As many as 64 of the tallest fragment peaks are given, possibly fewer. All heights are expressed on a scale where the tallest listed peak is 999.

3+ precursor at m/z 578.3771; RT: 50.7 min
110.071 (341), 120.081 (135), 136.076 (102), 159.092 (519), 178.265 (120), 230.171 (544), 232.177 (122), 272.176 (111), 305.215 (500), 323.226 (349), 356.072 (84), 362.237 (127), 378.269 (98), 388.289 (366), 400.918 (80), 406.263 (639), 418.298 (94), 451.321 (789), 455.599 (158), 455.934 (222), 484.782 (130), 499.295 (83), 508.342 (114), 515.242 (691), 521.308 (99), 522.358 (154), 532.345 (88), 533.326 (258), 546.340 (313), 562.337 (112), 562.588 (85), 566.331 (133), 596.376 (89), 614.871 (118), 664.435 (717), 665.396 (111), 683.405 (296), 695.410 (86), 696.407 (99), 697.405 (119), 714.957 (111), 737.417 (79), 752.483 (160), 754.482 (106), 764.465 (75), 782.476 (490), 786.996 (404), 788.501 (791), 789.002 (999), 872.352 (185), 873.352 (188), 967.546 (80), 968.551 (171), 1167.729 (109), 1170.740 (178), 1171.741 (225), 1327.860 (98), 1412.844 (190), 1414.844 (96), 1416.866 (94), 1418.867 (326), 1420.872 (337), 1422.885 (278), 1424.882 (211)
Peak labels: 451.321 is y1 +K(tmtpro); 1327.860 is y6; 664.435 is y6(2+); 406.263 is b1 +(tmtpro)-T; 737.417 is b4 +PSF; 378.269 is a1; 120.081 is imm(F); 305.215 is cleaved tag
Top hit: (tmtpro)-TPSFLK(tmtpro)K(tmtpro)
Certainty: fair
Could also be: none in contention
Observed mass: 1732.109 Da

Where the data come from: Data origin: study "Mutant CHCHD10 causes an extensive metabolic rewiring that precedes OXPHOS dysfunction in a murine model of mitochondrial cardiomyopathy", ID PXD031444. In terms of species, the sample is from Mus musculus. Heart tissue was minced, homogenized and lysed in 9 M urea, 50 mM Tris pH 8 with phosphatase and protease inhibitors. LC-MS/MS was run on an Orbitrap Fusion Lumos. Cleaved with trypsin. The spectra come from Orbitrap Fusion Lumos, and fragmentation was by HCD.